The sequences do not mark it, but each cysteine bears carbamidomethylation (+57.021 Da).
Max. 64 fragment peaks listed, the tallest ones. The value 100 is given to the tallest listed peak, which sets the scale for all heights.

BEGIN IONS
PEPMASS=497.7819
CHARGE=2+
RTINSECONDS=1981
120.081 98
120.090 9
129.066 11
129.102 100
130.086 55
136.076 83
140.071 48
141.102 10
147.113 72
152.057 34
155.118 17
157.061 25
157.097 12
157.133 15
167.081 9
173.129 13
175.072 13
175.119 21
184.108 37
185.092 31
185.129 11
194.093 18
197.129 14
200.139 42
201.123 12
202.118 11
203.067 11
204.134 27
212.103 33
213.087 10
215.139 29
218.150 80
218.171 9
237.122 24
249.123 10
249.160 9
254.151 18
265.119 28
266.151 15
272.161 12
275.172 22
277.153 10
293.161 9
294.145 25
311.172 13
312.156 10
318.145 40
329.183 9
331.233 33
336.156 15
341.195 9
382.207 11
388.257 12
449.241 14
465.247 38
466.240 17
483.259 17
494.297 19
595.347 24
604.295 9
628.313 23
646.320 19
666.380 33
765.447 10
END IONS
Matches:
- QTVATYIAK, probability 0.99
Modifications: none
Elemental formula: C45H75N11O14
Monoisotopic mass: 993.5495 Da
Share of listed intensity explained: 50%
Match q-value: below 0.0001
Protein's organism: Proteus mirabilis
Precursor neutral mass: 993.549 Da
Residues whose order the peaks leave open: Q1-T2
Ion assignments:
y1-H2O 129.102
y1-NH3 130.086
imm Y 136.076
y1 147.113
y2-H2O 200.139
y2-NH3 201.123
a2 202.118
b2-H2O 212.103
b2-NH3 213.087
y2 218.150
internal TVA-H2O 254.151
internal TVA 272.161
b3-H2O 311.172
b3-NH3 312.156
internal ATY-H2O 318.145
b3 329.183
y3 331.233
internal ATY 336.156
b4-H2O 382.207
internal ATYI 449.241
b5-H2O 483.259
y4 494.297
y5 595.347
b6-H2O 646.320
y6 666.380
y7 765.447

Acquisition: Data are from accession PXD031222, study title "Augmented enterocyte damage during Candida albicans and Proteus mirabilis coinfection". Organisms in this study: Candida albicans and Proteus mirabilis HI4320. Experimental condition: strain: HI4320; medium: KBM cell culture medium; treatment: none (unconditioned medium); time: 5 h. The protease here was trypsin. Instrument used: Q Exactive HF.